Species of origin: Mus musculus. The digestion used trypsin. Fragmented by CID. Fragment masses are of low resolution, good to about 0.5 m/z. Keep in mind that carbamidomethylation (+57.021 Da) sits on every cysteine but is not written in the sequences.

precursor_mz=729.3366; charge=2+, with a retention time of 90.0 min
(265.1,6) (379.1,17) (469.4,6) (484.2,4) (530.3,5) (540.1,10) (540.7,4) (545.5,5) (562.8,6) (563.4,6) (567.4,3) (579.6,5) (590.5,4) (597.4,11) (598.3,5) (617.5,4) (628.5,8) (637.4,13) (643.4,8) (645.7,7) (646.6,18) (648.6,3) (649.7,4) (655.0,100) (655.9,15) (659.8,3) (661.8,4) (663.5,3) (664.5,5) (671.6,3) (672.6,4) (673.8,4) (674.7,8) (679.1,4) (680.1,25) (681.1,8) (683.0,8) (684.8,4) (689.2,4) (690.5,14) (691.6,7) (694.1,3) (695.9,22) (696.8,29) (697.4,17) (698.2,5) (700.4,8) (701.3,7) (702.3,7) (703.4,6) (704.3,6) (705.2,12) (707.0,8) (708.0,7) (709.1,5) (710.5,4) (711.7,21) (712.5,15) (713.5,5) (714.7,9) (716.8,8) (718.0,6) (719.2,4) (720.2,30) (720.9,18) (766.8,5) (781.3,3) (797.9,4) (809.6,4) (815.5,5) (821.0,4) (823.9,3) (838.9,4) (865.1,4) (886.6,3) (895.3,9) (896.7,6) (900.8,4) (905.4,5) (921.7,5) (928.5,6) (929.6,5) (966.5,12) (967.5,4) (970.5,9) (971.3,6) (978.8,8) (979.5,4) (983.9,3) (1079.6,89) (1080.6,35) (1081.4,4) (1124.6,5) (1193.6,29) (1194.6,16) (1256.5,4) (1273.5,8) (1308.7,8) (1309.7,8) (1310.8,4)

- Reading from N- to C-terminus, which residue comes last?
  Methionine, symbol M.

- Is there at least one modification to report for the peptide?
  Nope.

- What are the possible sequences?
  AISEELDHALNDM - 0.99

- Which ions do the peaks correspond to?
  265.1 y2 | 379.1 y3 | 530.3 b5 | 563.4 y5 | 597.4 b11^2+ | 628.5 y11-18^2+ | 637.4 y11^2+ | 643.4 b6 | 655.0 b12^2+ | 700.4 y6 | 720.2 p-18^2+ | 815.5 y7 | 895.3 b8 | 928.5 y8 | 966.5 b9 | 967.5 b9 M+1 | 1079.6 b10 | 1080.6 b10 M+1 | 1193.6 b11 | 1194.6 b11 M+1 | 1256.5 y11-17 | 1273.5 y11 | 1308.7 b12 | 1309.7 b12 M+1

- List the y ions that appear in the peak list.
  y2, y3, y5, y6, y7, y8 and y11.

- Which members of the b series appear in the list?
  b5, b6, b8, b9, b10, b11 and b12.